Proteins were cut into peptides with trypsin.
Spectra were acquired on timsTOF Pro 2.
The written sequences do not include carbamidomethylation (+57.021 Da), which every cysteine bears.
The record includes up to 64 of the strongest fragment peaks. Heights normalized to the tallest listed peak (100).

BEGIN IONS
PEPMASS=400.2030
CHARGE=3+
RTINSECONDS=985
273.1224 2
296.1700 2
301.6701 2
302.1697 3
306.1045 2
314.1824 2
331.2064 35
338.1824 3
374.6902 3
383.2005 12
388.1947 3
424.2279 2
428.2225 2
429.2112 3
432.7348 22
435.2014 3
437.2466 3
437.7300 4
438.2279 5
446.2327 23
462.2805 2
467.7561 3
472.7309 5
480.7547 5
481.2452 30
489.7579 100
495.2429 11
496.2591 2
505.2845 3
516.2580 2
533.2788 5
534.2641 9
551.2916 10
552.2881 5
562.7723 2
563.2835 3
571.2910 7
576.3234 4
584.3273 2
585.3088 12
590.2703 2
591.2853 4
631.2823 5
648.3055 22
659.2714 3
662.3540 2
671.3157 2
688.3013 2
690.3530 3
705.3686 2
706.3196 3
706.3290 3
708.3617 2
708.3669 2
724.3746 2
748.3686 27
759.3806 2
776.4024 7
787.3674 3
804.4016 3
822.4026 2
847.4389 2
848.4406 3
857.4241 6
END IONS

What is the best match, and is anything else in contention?
GYNVYRN[Deamidated]GVR, probability 0.98

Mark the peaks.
{"301.6701": "y_5^2", "314.1824": "y_3-NH3", "331.2064": "y_3", "374.6902": "y_6-NH3^2", "383.2005": "y_6^2", "428.2225": "y_4-H2O", "432.7348": "y_7^2", "446.2327": "y_4", "481.2452": "y_8-NH3^2", "489.7579": "y_8^2", "533.2788": "internal NVYR", "534.2641": "internal VYRN[Deamidated]", "562.7723": "y_9-NH3^2", "571.2910": "y_9^2", "585.3088": "y_5-NH3", "748.3686": "y_6-NH3", "847.4389": "y_7-NH3"}

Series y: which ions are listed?
y3, y4, y5, y6, y7, y8 and y9.